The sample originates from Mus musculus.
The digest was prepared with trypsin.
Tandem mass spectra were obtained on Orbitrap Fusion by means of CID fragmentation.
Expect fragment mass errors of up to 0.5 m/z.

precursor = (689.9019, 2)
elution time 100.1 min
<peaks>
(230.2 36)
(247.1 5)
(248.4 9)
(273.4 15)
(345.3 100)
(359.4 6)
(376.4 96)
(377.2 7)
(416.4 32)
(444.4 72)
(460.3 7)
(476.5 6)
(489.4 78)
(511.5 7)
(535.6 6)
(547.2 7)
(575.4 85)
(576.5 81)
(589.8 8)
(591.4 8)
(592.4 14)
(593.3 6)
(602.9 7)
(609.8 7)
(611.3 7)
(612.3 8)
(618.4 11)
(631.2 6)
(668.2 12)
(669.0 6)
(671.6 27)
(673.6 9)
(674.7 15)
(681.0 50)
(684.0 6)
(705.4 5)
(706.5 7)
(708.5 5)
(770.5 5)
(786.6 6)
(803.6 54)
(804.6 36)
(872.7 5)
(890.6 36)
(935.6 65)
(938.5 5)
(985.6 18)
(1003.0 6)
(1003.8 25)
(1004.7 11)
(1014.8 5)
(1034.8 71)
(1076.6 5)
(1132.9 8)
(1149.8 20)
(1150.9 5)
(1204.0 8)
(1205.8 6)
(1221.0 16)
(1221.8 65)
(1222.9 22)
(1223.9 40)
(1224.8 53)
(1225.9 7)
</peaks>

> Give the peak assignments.
376.4: y1
489.4: y2
576.5: y3
804.6: y5
935.6: y6
1034.8: y7
345.3: b1
444.4: b2
575.4: b3
803.6: b5
890.6: b6
1003.8: b7
359.4: y1-NH3
671.6: y4-H2O
786.6: y5-H2O
872.7: b6-H2O
985.6: b7-H2O
416.4: a2
681.0: precursor-H2O(2+)
377.2: y1 isotope
1004.7: b7 isotope

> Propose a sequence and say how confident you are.
  [TMT6plex]-DVMDLSLK[TMT6plex] (prob. 99%)

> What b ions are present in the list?
b1, b2, b3, b5, b6 and b7.